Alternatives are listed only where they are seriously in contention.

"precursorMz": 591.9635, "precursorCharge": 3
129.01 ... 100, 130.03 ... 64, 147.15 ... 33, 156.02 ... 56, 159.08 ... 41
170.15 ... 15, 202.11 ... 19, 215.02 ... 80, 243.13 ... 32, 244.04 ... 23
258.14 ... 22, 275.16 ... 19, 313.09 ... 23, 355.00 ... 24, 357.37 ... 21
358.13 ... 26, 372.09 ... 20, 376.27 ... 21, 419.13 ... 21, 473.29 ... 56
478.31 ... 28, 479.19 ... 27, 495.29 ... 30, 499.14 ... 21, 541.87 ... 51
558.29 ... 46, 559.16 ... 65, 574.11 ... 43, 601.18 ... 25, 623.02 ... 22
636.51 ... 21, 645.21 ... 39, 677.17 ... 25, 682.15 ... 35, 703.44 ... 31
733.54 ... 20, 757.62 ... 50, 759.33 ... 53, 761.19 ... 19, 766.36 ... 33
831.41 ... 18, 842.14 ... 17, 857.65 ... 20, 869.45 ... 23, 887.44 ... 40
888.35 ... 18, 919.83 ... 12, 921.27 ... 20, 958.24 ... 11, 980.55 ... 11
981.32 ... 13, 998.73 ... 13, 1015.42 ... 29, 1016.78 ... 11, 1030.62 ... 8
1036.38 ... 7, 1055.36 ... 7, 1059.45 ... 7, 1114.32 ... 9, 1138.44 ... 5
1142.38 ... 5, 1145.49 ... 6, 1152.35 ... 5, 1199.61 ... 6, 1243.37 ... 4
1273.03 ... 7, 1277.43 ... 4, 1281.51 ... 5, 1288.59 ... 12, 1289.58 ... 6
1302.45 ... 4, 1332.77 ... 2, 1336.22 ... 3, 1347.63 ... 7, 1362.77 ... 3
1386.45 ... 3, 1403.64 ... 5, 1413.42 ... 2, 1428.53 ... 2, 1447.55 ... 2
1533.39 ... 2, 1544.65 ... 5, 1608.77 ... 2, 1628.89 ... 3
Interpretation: LEENSWQQNTAPTKK
Probability: 99%
Modified residues: none; Calculated monoisotopic mass: 1772.8693 Da; Error: -0.4 ppm; Bond coverage: 10 of 14; Order not shown by the fragments: L1-E2, W6-Q7, N9-A11
Peak identities:
147.15,y1
275.16,y2
376.27,y3
473.29,y4
887.44,y8
601.18,y10++
1288.59,y11
766.36,y13++
243.13,b2
372.09,b3
1015.42,b8
129.01,y1-H2O
258.14,y2-NH3
358.13,y3-H2O
215.02,a2
499.14,b8-H2O++ or y9-H2O++
645.21,y11++ or y6
759.33,b6 or y7
869.45,y8-H2O or b7-H2O
159.08,imm W
888.35,y8 13C
1289.58,y11 13C

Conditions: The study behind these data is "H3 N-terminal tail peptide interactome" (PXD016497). Species of origin: Xenopus laevis. Experimental condition: material: egg extract; extract: biotinylated H3.3 N-terminal tail peptide pull-down, streptavidin beads. Protease for the digest: trypsin. Fragmentation was carried out by HCD, with Orbitrap Fusion as the instrument. Fragments were measured at unit resolution, so match them within 0.5 m/z.